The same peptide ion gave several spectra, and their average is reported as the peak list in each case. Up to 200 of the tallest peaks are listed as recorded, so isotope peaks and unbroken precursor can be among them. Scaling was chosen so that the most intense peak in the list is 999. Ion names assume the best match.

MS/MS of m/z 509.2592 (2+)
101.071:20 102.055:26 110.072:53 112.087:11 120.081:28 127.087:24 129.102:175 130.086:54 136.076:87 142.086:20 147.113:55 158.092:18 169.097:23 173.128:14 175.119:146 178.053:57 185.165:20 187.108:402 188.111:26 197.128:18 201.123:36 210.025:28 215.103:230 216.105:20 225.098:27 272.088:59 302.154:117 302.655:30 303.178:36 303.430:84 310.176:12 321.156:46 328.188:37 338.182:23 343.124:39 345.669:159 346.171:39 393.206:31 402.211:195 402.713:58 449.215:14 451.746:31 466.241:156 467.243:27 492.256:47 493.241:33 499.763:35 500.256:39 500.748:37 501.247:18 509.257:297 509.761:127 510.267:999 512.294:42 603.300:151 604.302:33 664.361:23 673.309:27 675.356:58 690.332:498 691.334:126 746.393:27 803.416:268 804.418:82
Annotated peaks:
175.119	y1+ +R
303.178	y2+ +Q
466.241	y3+ +Y
603.300	y4+ +H
302.154	y4++
690.332	y5+ +S
345.669	y5++
803.416	y6+ +I
402.211	y6++
451.746	y7++ +V
215.103	b2+ +DV
328.188	b3+ +I
158.092	y1-NH3+
449.215	y3-NH3+
673.309	y5-NH3+
393.206	y6-H2O++
310.176	b3-H2O+
187.108	a2+
500.256	parent-H2O++
500.748	parent-NH3++
509.257	parent++
173.128	internal IS-CO
201.123	internal IS
225.098	internal SH
338.182	internal ISH
501.247	internal ISHY
101.071	immonium Q
110.072	immonium H
112.087	immonium R-NH3
136.076	immonium Y
188.111	a2+ M+1
216.105	b2+ M+1
302.655	y4++ M+1
346.171	y5++ M+1
402.713	y6++ M+1
467.243	y3+ M+1
509.761	parent++ M+1
604.302	y4+ M+1
691.334	y5+ M+1
804.418	y6+ M+1
Rank 1: DVISHYQR (prob. 99%)
Modified residues: none | Calculated monoisotopic mass: 1016.5039 Da | Backbone bonds with an ion: 7 of 7 | Source protein: Poly-beta-1,6-N-acetyl-D-glucosamine export protein (pgaA, P69434) | Protein positions: 296-303 | Taxon: Escherichia coli | Order not shown by the fragments: none

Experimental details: Sampled organism(s): Escherichia coli. Peptides were fragmented with HCD.